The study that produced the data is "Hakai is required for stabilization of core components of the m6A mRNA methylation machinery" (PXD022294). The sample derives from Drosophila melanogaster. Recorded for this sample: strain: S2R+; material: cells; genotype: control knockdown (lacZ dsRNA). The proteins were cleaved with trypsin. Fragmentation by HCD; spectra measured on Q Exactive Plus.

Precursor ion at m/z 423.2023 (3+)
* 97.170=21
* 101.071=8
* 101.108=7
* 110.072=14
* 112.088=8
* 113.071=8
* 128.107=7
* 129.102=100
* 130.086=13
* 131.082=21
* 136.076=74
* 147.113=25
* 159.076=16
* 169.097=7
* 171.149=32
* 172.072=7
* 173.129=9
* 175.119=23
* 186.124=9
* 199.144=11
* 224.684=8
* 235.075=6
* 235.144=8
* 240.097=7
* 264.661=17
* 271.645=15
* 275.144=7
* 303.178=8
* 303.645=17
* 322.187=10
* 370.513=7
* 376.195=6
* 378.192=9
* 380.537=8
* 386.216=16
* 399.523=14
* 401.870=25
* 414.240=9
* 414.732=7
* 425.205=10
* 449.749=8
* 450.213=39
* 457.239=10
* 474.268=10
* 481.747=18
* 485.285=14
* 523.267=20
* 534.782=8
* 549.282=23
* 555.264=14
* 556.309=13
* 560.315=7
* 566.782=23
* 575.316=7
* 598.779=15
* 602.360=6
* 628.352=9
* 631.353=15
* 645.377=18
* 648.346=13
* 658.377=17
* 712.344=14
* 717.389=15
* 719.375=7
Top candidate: ASM[+15.9949]LKDM[+15.9949]HFR
Confidence in the match: confident
Mods: oxidation on M3 and oxidation on M7
Calculated mass: 1266.5849 Da
Precursor error: +0.1 ppm
Cleavages seen: 7 of 9
Source protein: Fragile X messenger ribonucleoprotein 1 homolog (Fmr1, Q9NFU0)
Assignments: 101.11 is Imm-K | 110.07 is Imm-H | 112.09 is Imm-R-NH3 | 131.08 is a2 | 159.08 is b2 | 175.12 is y1 | 271.65 is y4-CH4SO++ | 303.65 is y4++ | 322.19 is y2 | 370.51 is y8+++ | 399.52 is y9+++ | 401.87 is parent-CH4SO+++ | 425.21 is y6++ | 449.75 is y7-CH4SO++ | 481.75 is y7++ | 523.27 is y8-CH4SO++ | 555.26 is y8++ | 566.78 is y9-CH4SO++ | 598.78 is y9++
Apparently also in the isolation window: AKQEVYVM[+15.9949]QR (3+), giving 303.18 is y2 | 450.21 is y3 | 457.24 is b4 | 549.28 is y4 | 556.31 is b5 | 712.34 is y5 | 719.38 is b6